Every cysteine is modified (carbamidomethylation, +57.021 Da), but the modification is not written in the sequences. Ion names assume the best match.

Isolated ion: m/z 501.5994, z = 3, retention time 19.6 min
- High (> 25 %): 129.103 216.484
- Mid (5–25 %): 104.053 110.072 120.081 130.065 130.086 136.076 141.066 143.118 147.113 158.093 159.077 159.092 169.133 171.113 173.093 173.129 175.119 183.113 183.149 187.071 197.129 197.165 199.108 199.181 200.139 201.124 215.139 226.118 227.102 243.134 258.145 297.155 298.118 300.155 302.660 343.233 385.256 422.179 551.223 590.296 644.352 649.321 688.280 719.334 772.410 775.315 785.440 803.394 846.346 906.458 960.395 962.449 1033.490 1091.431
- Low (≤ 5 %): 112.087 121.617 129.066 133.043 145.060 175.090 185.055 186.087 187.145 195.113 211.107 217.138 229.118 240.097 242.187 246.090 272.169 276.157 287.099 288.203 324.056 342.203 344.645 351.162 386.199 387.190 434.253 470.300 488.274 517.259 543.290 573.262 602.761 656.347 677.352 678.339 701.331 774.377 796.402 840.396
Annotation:
- y1 +K, 147.11
- y2 +E, 276.16
- y4 +WQ, 590.30
- y5 +E, 719.33
- y7 +DK, 962.45
- y8 +A, 1033.49
- y8++, 517.26
- b2 +KL, 242.19
- b4 +EV, 470.30
- y1-H2O, 129.10
- y1-NH3, 130.09
- y2-H2O, 258.15
- y3-H2O, 386.20
- y3-NH3, 387.19
- y4-NH3, 573.26
- y5-H2O, 701.33
- y5-H2O++, 351.16
- a3, 343.23
- immonium W, 159.09
Call: KLEVADKEWQEK
Probability: 99%
Also possible: none close
Modifications: none
Formula: C67H107N17O22
Intensity explained: 29%
Cleavages seen: 7 of 11
Protein: Hsp90 chaperone protein kinase-targeting subunit (EmuJ_000920400, A0A068YH70)
Protein positions: 87-98
Observed mass: 1501.776 Da
Residues whose order the peaks leave open: K1-L2, E3-V4, D6-K7, W9-Q10
Probably mixed in: LGELMNASHESCR, charge 3, m/z 501.89; its peaks: b2 171.11, y1 175.12, b3 300.16, y4 551.22, y5 688.28, y6 775.32, y8 960.40

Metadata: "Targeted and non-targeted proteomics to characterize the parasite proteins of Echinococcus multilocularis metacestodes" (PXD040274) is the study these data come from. Derived from Echinococcus multilocularis. Conditions of this sample: material: metacestode vesicle tissue; method: nanoLC C18, Q Exactive, data-dependent label-free. Proteolytic enzyme: trypsin. Fragmentation type: HCD.